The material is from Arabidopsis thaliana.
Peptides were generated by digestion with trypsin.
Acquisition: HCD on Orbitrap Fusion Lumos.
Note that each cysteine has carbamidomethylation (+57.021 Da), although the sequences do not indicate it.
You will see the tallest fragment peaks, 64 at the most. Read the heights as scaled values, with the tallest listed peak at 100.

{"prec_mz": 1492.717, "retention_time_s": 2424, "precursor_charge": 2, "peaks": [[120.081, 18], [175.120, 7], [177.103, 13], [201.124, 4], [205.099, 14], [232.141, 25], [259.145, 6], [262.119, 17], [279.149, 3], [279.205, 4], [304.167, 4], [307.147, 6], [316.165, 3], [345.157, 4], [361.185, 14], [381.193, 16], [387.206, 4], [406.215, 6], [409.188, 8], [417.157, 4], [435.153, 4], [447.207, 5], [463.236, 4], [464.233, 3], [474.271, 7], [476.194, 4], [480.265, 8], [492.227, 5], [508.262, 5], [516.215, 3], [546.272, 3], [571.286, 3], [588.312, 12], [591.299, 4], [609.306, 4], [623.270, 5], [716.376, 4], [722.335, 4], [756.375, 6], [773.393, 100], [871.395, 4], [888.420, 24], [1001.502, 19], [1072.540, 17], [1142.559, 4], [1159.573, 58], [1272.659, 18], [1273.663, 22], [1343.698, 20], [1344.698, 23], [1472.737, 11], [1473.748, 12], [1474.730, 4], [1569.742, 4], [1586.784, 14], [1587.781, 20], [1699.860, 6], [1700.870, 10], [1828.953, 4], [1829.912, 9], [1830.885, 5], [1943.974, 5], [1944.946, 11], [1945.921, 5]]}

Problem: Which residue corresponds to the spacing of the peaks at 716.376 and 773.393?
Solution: The step is 57.017; glycine (G) has residue mass 57.021 and matches it.

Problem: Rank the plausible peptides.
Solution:
1. GFGFVTMSDVDELNEAISALDGQNLEGR (0.90)

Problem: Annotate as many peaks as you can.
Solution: 120.081 is Imm-F | 175.120 is y1 | 177.103 is a2 | 201.124 is internal VT | 205.099 is b2 | 232.141 is y2 | 262.119 is b3 | 304.167 is internal GFV | 361.185 is y3 | 381.193 is a4 | 409.188 is b4 | 435.153 is internal TMSD | 474.271 is y4 | 480.265 is a5 | 508.262 is b5 | 571.286 is y5-NH3 | 588.312 is y5 | 591.299 is b6-H2O | 609.306 is b6 | 716.376 is y6 | 722.335 is b7-H2O | 773.393 is y7 | 871.395 is y8-NH3 | 888.420 is y8 | 1001.502 is y9 | 1072.540 is y10 | 1159.573 is y11 | 1272.659 is y12 | 1273.663 is y12 iso1 | 1343.698 is y13 | 1344.698 is y13 iso1 | 1472.737 is y14 | 1473.748 is y14 iso1 | 1569.742 is y15-NH3 | 1586.784 is y15 | 1587.781 is y15 iso1 | 1699.860 is y16 | 1700.870 is y16 iso1

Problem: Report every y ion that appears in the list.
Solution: y1, y2, y3, y4, y5, y6, y7, y8, y9, y10, y11, y12, y13, y14, y15 and y16.

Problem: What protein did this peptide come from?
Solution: 31 kDa ribonucleoprotein, chloroplastic (CP31A, Q04836), residues 286 to 313 (not unique: other genes encoding it, 3).

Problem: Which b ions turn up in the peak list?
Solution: b2, b3, b4, b5 and b6.